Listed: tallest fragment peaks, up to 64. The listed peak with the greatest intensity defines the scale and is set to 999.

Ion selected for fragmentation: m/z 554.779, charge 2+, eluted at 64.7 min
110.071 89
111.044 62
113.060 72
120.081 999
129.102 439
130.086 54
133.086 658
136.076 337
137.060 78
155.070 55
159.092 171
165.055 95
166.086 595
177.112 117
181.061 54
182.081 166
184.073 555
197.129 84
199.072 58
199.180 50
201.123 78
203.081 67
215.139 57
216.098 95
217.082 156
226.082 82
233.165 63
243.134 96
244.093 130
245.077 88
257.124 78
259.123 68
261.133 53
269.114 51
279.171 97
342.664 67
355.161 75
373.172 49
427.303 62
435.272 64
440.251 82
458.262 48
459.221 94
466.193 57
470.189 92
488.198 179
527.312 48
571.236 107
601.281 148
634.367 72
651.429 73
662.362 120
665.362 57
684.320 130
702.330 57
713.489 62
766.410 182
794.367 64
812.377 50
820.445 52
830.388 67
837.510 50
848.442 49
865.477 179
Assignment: DEKDLTQLF (99%)
Modified residues: none
Share of listed intensity explained: 34%
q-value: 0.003
Protein match: Dipeptidyl peptidase 2 (DPP7, Q9UHL4)
Position in protein: 251-259
Protein's organism: Homo sapiens
Observed mass: 1107.543 Da
Identified fragments:
ion	m/z
y(1)	166.086
y(2)	279.171
b(2)	245.077
b(3)	373.172
b(4)	488.198
b(5)	601.281
b(6)	702.330
b(7)	830.388
b(3)-H2O	355.161
b(4)-H2O	470.189
b(6)-H2O	684.320
b(6)-H2O^2	342.664
b(7)-H2O	812.377
a(2)	217.082
internal KDLT	458.262
imm(F)	120.081

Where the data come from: The biological source of the sample is Homo sapiens. Recorded for this sample: material: lung tumor tissue; clinical group: non-small cell lung carcinoma; extract: MHC class I immunoprecipitation (W6/32), eluted peptides. These are peptides measured without any protease digest. Instrument for these spectra: orbitrap.